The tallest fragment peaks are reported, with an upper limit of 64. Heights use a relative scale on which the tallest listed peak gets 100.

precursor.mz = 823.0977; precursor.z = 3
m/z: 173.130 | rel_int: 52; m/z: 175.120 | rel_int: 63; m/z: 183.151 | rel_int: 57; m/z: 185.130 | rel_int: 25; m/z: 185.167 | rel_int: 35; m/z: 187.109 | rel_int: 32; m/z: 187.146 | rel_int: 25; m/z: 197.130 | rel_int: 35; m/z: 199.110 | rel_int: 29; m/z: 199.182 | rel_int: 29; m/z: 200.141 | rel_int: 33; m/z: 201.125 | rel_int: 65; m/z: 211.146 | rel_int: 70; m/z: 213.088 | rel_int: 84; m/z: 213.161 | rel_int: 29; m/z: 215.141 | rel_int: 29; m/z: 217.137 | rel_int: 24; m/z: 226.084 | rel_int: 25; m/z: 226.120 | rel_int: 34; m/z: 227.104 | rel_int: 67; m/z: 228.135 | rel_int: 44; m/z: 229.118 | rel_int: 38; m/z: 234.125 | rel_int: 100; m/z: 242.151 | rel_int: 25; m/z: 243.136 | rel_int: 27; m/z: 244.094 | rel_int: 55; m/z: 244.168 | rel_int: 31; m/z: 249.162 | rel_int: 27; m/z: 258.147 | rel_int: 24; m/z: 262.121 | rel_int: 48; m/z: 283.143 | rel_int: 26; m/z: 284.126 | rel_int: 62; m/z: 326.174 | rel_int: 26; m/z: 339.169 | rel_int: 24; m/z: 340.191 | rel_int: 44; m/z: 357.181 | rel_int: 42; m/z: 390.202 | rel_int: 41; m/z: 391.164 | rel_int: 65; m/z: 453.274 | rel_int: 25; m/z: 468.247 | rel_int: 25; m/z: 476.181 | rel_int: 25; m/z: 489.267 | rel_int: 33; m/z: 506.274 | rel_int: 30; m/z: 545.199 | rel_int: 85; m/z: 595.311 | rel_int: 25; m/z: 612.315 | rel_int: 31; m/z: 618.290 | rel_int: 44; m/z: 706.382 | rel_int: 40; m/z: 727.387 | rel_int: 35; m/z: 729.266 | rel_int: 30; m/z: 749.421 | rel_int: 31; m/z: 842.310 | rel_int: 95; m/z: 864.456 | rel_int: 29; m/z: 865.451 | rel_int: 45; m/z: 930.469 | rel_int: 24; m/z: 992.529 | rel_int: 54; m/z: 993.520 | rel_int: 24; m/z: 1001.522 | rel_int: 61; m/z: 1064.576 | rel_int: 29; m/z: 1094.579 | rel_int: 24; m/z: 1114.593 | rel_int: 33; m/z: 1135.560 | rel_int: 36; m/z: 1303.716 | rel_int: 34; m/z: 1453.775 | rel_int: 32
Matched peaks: 234.125 [a2]; 258.147 [y2-H2O]; 262.121 [b2]; 284.126 [internal PDA]; 326.174 [internal IPD]; 339.169 [internal ENL-H2O]; 340.191 [internal PEL]; 357.181 [internal ENL]; 390.202 [y3]; 391.164 [b3]; 453.274 [internal PELI]; 489.267 [y4]; 618.290 [b5]; 727.387 [y12^2]; 749.421 [y6]; 864.456 [y7]; 1001.522 [y8]; 1094.579 [y19-H2O^2]; 1114.593 [y9]; 1453.775 [y12]
Proposed peptides: {"NFENLIPDAPELIHDFLVNEK": "99%"}
PTMs: none
Elemental formula: C113H171N27O35
Calculated monoisotopic mass: 2466.2431 Da
From protein: Coatomer subunit beta (Copb1, P23514)
Position in protein: 165-185
Species: Rattus norvegicus

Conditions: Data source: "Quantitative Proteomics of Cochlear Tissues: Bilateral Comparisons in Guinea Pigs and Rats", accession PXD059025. Organisms in this study: Rattus norvegicus and Cavia porcellus. Protease: trypsin. MS2 spectra: HCD, acquired on Q Exactive.